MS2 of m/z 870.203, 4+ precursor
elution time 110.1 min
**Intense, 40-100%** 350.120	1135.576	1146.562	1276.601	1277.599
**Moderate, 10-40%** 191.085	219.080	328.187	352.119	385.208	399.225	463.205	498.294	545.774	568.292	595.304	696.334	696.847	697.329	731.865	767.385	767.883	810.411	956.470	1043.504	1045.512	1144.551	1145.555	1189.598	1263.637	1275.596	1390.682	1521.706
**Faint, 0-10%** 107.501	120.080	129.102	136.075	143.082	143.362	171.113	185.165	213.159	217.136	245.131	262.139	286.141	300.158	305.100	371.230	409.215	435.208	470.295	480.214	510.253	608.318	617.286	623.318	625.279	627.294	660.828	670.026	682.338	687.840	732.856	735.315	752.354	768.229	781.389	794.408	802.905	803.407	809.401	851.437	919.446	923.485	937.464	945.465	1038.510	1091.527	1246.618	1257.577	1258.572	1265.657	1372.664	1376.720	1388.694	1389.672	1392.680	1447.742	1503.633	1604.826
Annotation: 1135.58: y(10) | 1263.64: y(11) | 399.23: b(4) | 328.19: b(3) | 498.29: b(5) | 568.29: y(10) 2+ | 1038.51: y(9) | 608.32: y(5) | 937.46: y(8) | 286.14: int(DAV) | 371.23: a(4) | 1376.72: y(12) | 185.17: a(2) | 1246.62: y(11)-NH3 | 794.41: b(15) 2+ | 213.16: b(2) | 1447.74: y(13) | 623.32: b(12) 2+ | 409.22: y(3) | 470.30: a(5) | 136.08: immonium Y | 300.16: int(LDA)
Proposed peptides: {"VLDAVPPSTHPMTQLVMAAAALQPTSELAQAYR": 0.90}
Elemental formula: C153H249N41O47S2
Backbone bonds with an ion: 14 of 32
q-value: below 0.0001
Source protein: Citrate synthase (TGME49_268890, S8GIJ1)
Location: 246-278
Residues whose order the peaks leave open: V1-L2, P6-M12, T13-L15, V16-A20, S26-L28, A29-Q30, A31-R33
Likely co-fragmented peptide: SMMIMTSFIADTFDK (2+), giving 219.08: b(2) | 262.14: y(2) | 350.12: b(3) | 463.21: b(4) | 510.25: y(4) | 809.40: y(7) | 956.47: y(8) | 1043.50: y(9) | 1144.55: y(10) | 1275.60: y(11)

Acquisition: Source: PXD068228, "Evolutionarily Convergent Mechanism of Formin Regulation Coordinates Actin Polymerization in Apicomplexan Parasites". The sample analysed here came from Toxoplasma gondii ME49. Experimental condition: strain: ME49; extract: in-gel tryptic digest. Digestion was done with trypsin. The experiment used Orbitrap Eclipse as its mass spectrometer.